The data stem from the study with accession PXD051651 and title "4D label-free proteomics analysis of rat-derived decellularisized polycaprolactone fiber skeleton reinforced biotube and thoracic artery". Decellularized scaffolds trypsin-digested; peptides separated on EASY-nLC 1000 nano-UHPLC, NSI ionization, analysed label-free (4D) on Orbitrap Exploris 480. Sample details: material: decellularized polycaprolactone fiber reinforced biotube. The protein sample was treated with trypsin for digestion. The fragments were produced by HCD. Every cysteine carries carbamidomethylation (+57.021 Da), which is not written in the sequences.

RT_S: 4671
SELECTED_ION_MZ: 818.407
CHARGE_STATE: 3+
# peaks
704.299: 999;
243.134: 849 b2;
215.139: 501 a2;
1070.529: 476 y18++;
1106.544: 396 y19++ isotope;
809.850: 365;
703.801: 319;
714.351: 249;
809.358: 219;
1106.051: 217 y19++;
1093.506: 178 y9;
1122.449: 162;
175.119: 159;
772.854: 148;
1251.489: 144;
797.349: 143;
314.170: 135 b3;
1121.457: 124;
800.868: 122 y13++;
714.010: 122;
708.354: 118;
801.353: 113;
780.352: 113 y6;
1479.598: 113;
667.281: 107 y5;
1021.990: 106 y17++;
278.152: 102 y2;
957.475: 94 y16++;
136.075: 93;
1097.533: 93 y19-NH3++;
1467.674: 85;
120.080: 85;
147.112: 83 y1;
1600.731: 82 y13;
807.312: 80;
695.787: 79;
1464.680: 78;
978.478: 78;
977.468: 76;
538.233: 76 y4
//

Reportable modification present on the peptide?
Nope.

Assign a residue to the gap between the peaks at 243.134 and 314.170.
Gap 71.036: alanine (A), residue mass 71.037.

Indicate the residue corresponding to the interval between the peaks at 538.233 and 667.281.
A gap of 129.048 fits glutamate (E), residue mass 129.043.

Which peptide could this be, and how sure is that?
- LEAPESILHEQIGQQIEMEMK, firm, 99%